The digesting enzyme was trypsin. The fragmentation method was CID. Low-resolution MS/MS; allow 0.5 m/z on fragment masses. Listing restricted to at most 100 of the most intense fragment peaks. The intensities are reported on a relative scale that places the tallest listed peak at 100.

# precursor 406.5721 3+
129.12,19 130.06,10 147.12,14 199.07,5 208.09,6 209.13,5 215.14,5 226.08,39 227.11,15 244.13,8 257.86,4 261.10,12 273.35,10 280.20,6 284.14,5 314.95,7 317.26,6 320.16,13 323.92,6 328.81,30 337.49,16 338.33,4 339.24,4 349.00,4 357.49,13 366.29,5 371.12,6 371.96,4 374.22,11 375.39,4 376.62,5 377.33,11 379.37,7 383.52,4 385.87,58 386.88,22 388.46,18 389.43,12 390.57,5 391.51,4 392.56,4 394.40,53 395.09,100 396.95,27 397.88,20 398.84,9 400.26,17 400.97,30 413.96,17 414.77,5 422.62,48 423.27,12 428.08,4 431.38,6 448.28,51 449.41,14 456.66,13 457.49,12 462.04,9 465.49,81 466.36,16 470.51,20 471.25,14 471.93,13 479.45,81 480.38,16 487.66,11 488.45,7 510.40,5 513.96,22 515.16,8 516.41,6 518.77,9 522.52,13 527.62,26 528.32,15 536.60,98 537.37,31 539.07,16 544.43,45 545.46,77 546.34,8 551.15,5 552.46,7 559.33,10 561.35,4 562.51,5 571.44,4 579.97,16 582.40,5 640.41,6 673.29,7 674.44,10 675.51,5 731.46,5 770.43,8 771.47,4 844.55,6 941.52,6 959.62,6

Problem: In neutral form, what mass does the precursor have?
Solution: Evaluating 3 × (m/z − 1.00728) gives 1216.694 Da.

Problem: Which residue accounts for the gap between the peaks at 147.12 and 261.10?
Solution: Gap 113.98: asparagine (N), residue mass 114.04.

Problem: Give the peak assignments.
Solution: b9 2+ at 536.60 | b8 2+ at 479.45 | b4 at 545.46 | y7 2+ at 385.87 | b3 at 448.28 | b7 2+ at 422.62 | y5 at 544.43 | precursor-H2O 3+ at 400.97 | b8-H2O 2+ or y4-NH3 at 470.51 | a1 or y1-H2O at 129.12 | b7-H2O 2+ at 413.96 | y6 2+ at 337.49 | y1 at 147.12 | b3 13C at 449.41 | b2 at 320.16 | y2 at 261.10 | y3 at 374.22 | b5 at 674.44 | y7 at 770.43 | b4 13C at 546.34 | b7 at 844.55 | b5 13C at 675.51 | b6 2+ at 366.29 | b6 at 731.46 | y7 13C at 771.47 | y3 13C at 375.39

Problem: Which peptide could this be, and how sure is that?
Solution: RYKPEGLINK (99%)

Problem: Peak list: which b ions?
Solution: b2, b3, b4, b5, b6, b7, b8 and b9.

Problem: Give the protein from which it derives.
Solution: Probable chaperone CsaA (csaA, P37584), residues 53 to 62.

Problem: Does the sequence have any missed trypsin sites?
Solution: 1; cleavage was missed after R1.